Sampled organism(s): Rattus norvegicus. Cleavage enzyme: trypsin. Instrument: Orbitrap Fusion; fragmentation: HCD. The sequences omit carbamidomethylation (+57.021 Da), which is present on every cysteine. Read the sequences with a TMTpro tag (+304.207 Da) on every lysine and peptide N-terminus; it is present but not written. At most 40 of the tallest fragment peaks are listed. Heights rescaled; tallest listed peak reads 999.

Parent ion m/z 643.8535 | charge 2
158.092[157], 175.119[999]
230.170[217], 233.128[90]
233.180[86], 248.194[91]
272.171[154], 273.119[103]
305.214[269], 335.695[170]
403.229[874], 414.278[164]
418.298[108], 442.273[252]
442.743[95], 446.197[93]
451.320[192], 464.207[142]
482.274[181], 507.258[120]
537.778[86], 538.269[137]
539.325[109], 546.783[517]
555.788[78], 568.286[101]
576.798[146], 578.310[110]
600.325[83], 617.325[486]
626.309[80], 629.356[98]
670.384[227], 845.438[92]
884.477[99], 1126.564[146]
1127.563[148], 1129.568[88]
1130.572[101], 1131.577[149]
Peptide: HLDVDLDR, 90%
Elemental formula: C49[13C]7H92N14[15N]2O18 | Theoretical neutral mass: 1285.6951 Da | Mass error: -2.1 ppm | Share of listed intensity explained: 50% | Cleavages seen: 4 of 7 | Protein match: Brefeldin A-inhibited guanine nucleotide-exchange protein 2 (Arfgef2, Q7TSU1) | Protein positions: 1509-1516
Peak labels: 175.119 -> y1, 403.229 -> y3, 617.325 -> y5, 305.214 -> cleaved tag, 442.273 -> b1, 670.384 -> b3, 414.278 -> a1, 158.092 -> y1-NH3, 273.119 -> y2-NH3, 884.477 -> b5, 442.743 -> b5++, 845.438 -> y7